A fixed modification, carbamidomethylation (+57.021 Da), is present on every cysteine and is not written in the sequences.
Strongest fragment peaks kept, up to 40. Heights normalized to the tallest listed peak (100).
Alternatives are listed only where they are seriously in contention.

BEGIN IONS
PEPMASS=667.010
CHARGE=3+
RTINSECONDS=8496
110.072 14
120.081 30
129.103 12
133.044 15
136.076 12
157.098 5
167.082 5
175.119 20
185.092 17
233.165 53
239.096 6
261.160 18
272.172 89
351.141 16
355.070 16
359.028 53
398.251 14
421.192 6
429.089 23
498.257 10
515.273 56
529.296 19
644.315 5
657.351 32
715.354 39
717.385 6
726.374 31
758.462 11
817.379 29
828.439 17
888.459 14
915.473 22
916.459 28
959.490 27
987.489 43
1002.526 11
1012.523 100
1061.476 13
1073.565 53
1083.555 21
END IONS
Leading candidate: RVAAMQCVAPSIAEPGWR
Posterior probability: 0.90
Modified residues: only the fixed ones | Elemental formula: C86H139N27O24S2 | Share of listed intensity explained: 53% | From protein: Trafficking protein particle complex subunit 9 (TRAPPC9, Q96Q05) | Position in protein: 409-426 | Species: Homo sapiens | Residues whose order the peaks leave open: R1-A4, P15-W17
Assigned peaks: 175.119 -> y1 +R, 515.273 -> y4 +PGW, 644.315 -> y5 +E, 715.354 -> y6 +A, 828.439 -> y7 +I, 915.473 -> y8 +S, 1012.523 -> y9 +P, 1083.555 -> y10 +A, 398.251 -> b4, 529.296 -> b5 +M, 657.351 -> b6 +Q, 817.379 -> b7 +C, 916.459 -> b8 +V, 987.489 -> b9 +A, 498.257 -> y9-NH3²⁺, 888.459 -> a8, 959.490 -> a9, 157.098 -> int PS-CO, 167.082 -> int PS-H2O, 185.092 -> int PS, 133.044 -> immonium C(cam)

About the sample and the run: Derived from Homo sapiens. Recorded for this sample: strain: HEK293T; material: cells; method: Q Exactive, data-dependent MS/MS. Proteins were cut into peptides with trypsin. Peptide fragmentation: HCD.